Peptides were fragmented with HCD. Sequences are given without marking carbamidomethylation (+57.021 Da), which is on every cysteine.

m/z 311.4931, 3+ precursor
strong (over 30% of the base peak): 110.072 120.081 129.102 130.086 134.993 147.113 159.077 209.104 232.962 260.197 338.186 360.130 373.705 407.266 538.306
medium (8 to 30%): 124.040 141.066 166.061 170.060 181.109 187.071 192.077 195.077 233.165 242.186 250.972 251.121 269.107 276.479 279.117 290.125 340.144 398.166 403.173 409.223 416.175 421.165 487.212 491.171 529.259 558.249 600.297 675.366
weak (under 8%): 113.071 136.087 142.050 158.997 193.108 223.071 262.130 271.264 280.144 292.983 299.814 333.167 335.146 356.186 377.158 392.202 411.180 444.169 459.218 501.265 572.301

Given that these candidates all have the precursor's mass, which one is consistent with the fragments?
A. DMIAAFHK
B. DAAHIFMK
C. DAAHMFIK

Pick C, DAAHMFIK. A count of matched b and y ions gives 2 for A, 7 for B and 9 for C.

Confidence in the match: very high
What each peak is: a2 159.077, int. AH 209.104, y1 147.113, y4 538.306, y6++ 373.705, y1-H2O 129.102, y1-NH3 130.086, y5++ 338.186, y3 407.266, y2 260.197, immonium F 120.081, immonium H 110.072, int. AHM 340.144, int. AHMF 487.212, b2 187.071, int. MF 279.117, int. AH-CO 181.109, int. HM 269.107, y5 675.366, int. HMF 416.175, int. HMFI 529.259, y7++ 409.223, int. MF-CO 251.121, y2-H2O 242.186, int. MFI 392.202, int. AAHM 411.180, b4-H2O 377.158